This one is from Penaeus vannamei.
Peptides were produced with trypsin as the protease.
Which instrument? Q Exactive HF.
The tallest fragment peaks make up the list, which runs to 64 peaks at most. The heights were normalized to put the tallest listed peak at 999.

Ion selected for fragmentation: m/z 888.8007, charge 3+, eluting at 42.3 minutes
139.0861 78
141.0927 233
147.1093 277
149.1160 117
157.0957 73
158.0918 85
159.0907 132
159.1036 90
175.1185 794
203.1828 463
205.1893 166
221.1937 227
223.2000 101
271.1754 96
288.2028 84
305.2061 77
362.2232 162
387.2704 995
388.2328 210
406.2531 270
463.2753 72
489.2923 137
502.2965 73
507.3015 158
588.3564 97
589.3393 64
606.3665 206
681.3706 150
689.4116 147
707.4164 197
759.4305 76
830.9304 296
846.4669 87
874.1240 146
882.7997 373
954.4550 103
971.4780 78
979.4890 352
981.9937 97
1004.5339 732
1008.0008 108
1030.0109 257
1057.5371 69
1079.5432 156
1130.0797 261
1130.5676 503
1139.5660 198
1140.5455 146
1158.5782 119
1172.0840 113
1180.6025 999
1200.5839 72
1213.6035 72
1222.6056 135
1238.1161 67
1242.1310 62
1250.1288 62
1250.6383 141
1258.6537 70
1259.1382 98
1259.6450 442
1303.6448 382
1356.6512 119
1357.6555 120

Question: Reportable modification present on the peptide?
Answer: Yes, namely an iTRAQ 8-plex tag on the N-terminus.

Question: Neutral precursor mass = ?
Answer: 2663.380 Da, which is the difference m/z − 1.00728 multiplied by 3.

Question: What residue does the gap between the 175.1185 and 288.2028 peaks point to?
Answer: Here the gap is 113.0843, a match for leucine or isoleucine (L/I) with its residue mass of 113.0841.

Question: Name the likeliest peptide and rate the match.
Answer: (itraq8)-TTVTPTGWGRPSDSASGISDVLR (0.99)

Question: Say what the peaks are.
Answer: y1-NH3 158.0918 | immonium W 159.0907 | y1 175.1185 | y2-NH3 271.1754 | y2 288.2028 | y3 387.2704 | b1 406.2531 | b2-H2O 489.2923 | y4 502.2965 | b2 507.3015 | b3-H2O 588.3564 | b3 606.3665 | b10++ 681.3706 | b4-H2O 689.4116 | b4 707.4164 | y7 759.4305 | b13++ 830.9304 | y8 846.4669 | parent-H2O+++ 882.7997 | y19++ 979.4890 | b17++ 981.9937 | y10 1004.5339 | y20++ 1030.0109 | y21++ 1079.5432 | y22++ 1130.0797 | b20-H2O++ 1130.5676 | b20++ 1139.5660 | y13 1303.6448

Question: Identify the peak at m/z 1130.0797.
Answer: The ion y22++ accounts for m/z 1130.0797: the last 22 residues (TVTPTGWGRPSDSASGISDVLR), charge 2+.

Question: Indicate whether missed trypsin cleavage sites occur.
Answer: The peptide contains none.

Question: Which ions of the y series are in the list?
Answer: y1, y2, y3, y4, y7, y8, y10, y13, y19, y20, y21 and y22.